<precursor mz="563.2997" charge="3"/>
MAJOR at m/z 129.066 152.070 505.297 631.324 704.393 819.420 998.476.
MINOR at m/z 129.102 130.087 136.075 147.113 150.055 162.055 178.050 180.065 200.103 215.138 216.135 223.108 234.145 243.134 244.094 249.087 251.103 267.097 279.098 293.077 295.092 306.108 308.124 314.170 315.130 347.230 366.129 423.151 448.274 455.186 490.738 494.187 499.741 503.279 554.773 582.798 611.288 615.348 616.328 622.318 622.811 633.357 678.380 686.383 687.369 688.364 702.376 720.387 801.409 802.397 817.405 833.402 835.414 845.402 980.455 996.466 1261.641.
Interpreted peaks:
ion	m/z
y1 +K	147.113
y5	678.380
y10++	582.798
y11 +P	1261.641
y11++	631.324
b2 +LE	243.134
b3 +A	314.170
y1-H2O	129.102
y1-NH3	130.087
y11-H2O++	622.318
y11-NH3++	622.811
a2	215.138
Proposed peptide: LEAIPNSGLDHTHRK (confidence 0.90)
Chemical formula: C72H118N24O23; Error: -1.7 ppm; Intensity explained: 13%; Cleavages seen: 6 of 14; Species: Mus musculus; Neutral mass: 1686.877 Da; Residues whose order the peaks leave open: L1-E2, N6-D10, H11-R14

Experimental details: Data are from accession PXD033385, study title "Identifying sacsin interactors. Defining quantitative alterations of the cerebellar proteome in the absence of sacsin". Organisms in this study: Homo sapiens and Mus musculus. Recorded for this sample: strain: C57BL/6; material: cerebellum; genotype: Sacs knockout; extract: whole tissue lysate (8 M urea); method: Orbitrap Exploris 480. Proteolytic enzyme: trypsin. Frag. method: HCD.